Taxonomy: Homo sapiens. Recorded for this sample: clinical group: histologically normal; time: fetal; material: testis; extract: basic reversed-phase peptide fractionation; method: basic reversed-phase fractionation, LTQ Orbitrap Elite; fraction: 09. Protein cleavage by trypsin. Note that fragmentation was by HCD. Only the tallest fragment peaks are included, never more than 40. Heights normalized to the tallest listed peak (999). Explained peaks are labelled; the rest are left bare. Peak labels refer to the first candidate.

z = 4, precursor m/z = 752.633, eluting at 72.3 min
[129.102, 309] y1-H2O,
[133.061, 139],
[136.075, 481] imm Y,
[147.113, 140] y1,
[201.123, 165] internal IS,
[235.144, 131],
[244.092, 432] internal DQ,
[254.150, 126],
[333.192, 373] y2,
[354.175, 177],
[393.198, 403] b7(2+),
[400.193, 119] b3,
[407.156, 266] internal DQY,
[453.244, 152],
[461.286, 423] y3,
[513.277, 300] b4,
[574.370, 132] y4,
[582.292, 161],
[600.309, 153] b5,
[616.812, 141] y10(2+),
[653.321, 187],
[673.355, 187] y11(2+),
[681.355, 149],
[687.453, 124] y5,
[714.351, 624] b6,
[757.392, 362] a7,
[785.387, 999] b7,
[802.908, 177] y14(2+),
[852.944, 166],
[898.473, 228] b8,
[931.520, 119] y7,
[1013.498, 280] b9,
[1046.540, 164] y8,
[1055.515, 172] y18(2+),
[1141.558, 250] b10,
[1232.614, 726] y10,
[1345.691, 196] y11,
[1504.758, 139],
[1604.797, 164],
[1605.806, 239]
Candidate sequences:
1. (+43.01)-RAEISNAIDQYVTGTIGEDEDLIKWK	high
Modifications: carbamylation on the N-terminus | Chemical formula: C131H207N35O46 | Monoisotopic mass: 3006.4934 Da | Matched intensity: 81% | Cleavages seen: 18 of 25 | Protein's organism: Homo sapiens | Order not fixed by the main ion series: R1-E3, Y11-V12, T13-T15, G17-E18, E20-D21